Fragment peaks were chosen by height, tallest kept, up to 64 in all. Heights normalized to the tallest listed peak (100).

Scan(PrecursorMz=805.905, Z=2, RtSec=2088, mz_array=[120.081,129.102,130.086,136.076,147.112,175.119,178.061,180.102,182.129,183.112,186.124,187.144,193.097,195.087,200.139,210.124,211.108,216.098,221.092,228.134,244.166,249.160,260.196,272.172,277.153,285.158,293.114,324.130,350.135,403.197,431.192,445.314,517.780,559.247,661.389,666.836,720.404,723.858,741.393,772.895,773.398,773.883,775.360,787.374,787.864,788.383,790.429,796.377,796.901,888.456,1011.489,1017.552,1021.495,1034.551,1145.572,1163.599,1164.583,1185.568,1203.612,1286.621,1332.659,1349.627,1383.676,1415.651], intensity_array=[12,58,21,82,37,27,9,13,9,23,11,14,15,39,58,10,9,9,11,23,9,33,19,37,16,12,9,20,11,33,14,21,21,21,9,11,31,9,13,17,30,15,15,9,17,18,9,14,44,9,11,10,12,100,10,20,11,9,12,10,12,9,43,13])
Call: QVGYEPFETDGKIK (99%)
PTMs: none; Formula: C73H111N17O24; Calculated mass: 1609.7988 Da; Backbone bonds with an ion: 9 of 13; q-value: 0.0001; Neutral mass: 1609.795 Da; Order not fixed by the main ion series: Q1-V2, P6-F7, T9-D10, G11-K12
Ions assigned:
120.081 → Imm-F
129.102 → y1-H2O
130.086 → y1-NH3
136.076 → Imm-Y
147.112 → y1
186.124 → int(GK)
193.097 → int(GY-CO)
200.139 → a2
210.124 → b2-H2O
211.108 → b2-NH3
221.092 → int(GY)
228.134 → b2
260.196 → y2
285.158 → b3
293.114 → int(YE)
350.135 → int(GYE)
431.192 → b4-NH3
445.314 → y4
517.780 → y9++
559.247 → b5-H2O
661.389 → y6
773.398 → y7-NH3
790.429 → y7
796.901 → p-H2O++
1034.551 → y9
1145.572 → y10-H2O
1163.599 → y10
1383.676 → y12

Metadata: The enzyme used for digestion was trypsin.